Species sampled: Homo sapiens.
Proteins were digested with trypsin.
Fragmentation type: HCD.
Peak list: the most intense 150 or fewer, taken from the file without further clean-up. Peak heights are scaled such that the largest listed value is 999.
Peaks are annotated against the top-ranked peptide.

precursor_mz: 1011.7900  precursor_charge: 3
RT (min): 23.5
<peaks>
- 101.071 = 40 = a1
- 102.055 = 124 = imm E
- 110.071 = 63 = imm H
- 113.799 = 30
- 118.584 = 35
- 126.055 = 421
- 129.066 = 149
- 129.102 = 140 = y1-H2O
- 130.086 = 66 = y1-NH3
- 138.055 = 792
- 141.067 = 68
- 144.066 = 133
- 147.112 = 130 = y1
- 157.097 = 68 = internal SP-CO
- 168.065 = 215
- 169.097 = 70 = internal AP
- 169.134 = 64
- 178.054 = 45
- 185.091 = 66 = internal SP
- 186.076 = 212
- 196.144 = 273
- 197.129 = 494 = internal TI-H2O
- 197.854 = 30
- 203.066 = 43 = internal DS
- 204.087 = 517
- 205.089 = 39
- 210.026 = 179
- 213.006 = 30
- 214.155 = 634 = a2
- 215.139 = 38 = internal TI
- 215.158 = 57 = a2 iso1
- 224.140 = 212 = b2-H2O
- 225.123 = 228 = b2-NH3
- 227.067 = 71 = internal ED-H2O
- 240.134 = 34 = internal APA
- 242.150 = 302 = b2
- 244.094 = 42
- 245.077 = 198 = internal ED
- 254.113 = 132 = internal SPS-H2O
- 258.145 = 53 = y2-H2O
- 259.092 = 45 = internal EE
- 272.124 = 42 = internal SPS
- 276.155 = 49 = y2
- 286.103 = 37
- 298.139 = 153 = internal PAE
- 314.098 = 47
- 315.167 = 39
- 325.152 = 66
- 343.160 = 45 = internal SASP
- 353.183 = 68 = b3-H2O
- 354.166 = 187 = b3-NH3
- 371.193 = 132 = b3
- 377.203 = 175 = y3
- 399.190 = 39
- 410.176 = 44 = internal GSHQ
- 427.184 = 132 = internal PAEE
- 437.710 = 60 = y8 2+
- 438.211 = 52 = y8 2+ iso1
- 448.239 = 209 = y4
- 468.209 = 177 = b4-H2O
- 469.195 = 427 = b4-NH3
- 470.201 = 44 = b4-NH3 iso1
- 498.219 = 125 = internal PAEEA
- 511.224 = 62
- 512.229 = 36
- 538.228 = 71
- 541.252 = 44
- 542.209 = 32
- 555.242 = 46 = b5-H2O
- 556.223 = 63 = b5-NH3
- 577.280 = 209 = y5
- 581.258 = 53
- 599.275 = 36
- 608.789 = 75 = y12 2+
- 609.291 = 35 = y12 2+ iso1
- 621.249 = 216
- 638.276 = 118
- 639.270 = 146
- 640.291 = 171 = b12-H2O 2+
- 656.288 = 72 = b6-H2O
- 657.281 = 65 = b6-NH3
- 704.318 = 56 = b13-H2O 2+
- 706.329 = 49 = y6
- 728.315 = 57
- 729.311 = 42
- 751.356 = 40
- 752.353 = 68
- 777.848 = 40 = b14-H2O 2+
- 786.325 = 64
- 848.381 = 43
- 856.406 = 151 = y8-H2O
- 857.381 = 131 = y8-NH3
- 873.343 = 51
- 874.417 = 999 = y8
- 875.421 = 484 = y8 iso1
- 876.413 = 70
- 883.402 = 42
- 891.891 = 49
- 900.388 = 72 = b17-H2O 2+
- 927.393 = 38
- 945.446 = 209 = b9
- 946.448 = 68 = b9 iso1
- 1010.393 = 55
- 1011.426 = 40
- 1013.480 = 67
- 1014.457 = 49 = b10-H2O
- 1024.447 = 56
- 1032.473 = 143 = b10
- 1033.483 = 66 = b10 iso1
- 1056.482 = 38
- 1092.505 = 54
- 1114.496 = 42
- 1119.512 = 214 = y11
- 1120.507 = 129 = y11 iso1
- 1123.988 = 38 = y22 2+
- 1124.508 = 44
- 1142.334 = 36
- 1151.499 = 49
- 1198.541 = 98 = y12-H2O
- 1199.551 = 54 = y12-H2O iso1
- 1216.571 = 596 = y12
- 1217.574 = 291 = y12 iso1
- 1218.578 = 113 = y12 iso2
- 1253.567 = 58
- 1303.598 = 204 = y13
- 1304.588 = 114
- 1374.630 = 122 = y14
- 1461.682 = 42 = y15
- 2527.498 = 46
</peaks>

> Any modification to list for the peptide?
Yes, list oxidation on M14.

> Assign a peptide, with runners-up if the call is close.
QLEDSTITGSHQQM(+15.99)SASPSSAPAEEATEK, 0.99

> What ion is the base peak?
The m/z 874.417 peak is y8, meaning the last 8 residues (PAEEATEK), charge 1+.

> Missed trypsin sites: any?
There are none.